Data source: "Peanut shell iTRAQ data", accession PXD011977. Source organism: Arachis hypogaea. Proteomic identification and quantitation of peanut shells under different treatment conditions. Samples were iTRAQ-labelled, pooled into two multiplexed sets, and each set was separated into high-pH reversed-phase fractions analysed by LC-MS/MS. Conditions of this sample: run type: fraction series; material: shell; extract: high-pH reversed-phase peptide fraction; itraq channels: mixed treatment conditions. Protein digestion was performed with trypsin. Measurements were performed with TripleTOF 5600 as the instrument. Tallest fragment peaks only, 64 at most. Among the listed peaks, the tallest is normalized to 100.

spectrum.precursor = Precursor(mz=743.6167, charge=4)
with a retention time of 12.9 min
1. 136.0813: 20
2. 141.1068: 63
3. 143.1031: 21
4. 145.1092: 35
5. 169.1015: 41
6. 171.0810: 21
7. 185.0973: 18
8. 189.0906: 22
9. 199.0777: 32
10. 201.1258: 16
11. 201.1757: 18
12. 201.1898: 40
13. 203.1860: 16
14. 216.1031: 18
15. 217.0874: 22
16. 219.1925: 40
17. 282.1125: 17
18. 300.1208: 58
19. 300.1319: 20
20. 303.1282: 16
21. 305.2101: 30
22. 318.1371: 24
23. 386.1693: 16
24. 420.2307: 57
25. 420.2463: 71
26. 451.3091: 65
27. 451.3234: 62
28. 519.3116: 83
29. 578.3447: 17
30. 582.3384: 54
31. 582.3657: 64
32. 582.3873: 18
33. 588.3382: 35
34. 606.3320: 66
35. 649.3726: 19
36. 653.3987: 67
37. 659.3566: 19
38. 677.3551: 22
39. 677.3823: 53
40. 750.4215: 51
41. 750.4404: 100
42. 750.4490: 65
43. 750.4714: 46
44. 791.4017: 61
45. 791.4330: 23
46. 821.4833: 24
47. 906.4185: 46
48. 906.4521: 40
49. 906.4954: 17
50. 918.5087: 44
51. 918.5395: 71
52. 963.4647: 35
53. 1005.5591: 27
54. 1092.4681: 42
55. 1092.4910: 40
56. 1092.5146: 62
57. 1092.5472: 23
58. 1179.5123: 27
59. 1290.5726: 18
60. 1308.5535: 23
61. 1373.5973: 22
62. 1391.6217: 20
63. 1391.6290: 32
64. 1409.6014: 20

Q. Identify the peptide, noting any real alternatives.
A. [+304.2054]-DVSANDGESETVAATSQSPAPAMK[+304.2054] - very strong

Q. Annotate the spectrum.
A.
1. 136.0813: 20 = ?
2. 141.1068: 63 = ?
3. 143.1031: 21 = ?
4. 145.1092: 35 = ?
5. 169.1015: 41 = ?
6. 171.0810: 21 = ?
7. 185.0973: 18 = ?
8. 189.0906: 22 = ?
9. 199.0777: 32 = ?
10. 201.1258: 16 = ?
11. 201.1757: 18 = ?
12. 201.1898: 40 = ?
13. 203.1860: 16 = ?
14. 216.1031: 18 = ?
15. 217.0874: 22 = ?
16. 219.1925: 40 = ?
17. 282.1125: 17 = ?
18. 300.1208: 58 = ?
19. 300.1319: 20 = ?
20. 303.1282: 16 = ?
21. 305.2101: 30 = ?
22. 318.1371: 24 = ?
23. 386.1693: 16 = ?
24. 420.2307: 57 = ?
25. 420.2463: 71 = b1
26. 451.3091: 65 = ?
27. 451.3234: 62 = y1
28. 519.3116: 83 = b2
29. 578.3447: 17 = a3
30. 582.3384: 54 = ?
31. 582.3657: 64 = y2
32. 582.3873: 18 = ?
33. 588.3382: 35 = b3-H2O
34. 606.3320: 66 = b3
35. 649.3726: 19 = ?
36. 653.3987: 67 = y3
37. 659.3566: 19 = b4-H2O
38. 677.3551: 22 = ?
39. 677.3823: 53 = b4
40. 750.4215: 51 = ?
41. 750.4404: 100 = ?
42. 750.4490: 65 = y4
43. 750.4714: 46 = ?
44. 791.4017: 61 = ?
45. 791.4330: 23 = b5
46. 821.4833: 24 = y5
47. 906.4185: 46 = ?
48. 906.4521: 40 = b6
49. 906.4954: 17 = ?
50. 918.5087: 44 = ?
51. 918.5395: 71 = y6
52. 963.4647: 35 = b7
53. 1005.5591: 27 = y7
54. 1092.4681: 42 = ?
55. 1092.4910: 40 = ?
56. 1092.5146: 62 = b8
57. 1092.5472: 23 = ?
58. 1179.5123: 27 = ?
59. 1290.5726: 18 = b10-H2O
60. 1308.5535: 23 = ?
61. 1373.5973: 22 = ?
62. 1391.6217: 20 = b11-H2O
63. 1391.6290: 32 = ?
64. 1409.6014: 20 = ?